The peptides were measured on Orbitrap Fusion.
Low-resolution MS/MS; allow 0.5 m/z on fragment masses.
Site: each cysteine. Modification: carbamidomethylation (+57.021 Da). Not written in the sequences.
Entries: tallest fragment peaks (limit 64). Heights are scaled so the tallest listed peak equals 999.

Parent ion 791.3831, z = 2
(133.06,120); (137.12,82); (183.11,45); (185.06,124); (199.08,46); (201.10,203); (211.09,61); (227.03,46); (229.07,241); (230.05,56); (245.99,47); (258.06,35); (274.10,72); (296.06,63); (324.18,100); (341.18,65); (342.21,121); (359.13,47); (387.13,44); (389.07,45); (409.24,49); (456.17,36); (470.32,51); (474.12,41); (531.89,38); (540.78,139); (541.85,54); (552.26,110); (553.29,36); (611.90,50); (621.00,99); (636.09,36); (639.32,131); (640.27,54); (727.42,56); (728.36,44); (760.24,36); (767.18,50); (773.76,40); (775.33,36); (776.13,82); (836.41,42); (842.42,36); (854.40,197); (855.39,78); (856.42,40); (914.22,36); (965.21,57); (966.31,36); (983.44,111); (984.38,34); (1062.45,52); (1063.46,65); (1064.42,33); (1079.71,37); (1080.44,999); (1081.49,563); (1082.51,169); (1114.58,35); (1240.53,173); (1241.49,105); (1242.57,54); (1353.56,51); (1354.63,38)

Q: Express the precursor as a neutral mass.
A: 1580.752 Da, calculated as (m/z − 1.00728) × 2.

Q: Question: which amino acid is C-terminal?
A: Arginine, R.

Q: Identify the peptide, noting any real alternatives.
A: EVLCPESQSPNGVR[+10.0083]
Match confidence: 0.99
Next best: none in contention

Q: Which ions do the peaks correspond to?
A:
185.06 y1
201.10 a2
211.09 b2-H2O
229.07 b2
324.18 b3-H2O or y3-NH3
341.18 y3
342.21 b3
474.12 a4
540.78 y10²⁺
552.26 y5
553.29 y5 13C
621.00 y11²⁺
639.32 y6
640.27 y6 13C
836.41 y8-H2O
854.40 y8
855.39 y8 13C
983.44 y9
984.38 y9 13C
1062.45 y10-H2O
1063.46 y10-NH3
1064.42 y10-NH3 13C
1080.44 y10
1081.49 y10 13C
1240.53 y11
1353.56 y12
1354.63 y12 13C

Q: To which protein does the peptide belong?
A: Ribosomal RNA processing protein 1 homolog B (RRP1B, Q14684), residues 152 to 165.

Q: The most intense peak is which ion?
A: m/z 1080.44 is due to y10, that is, the last 10 residues (PESQSPNGVR), charge 1+.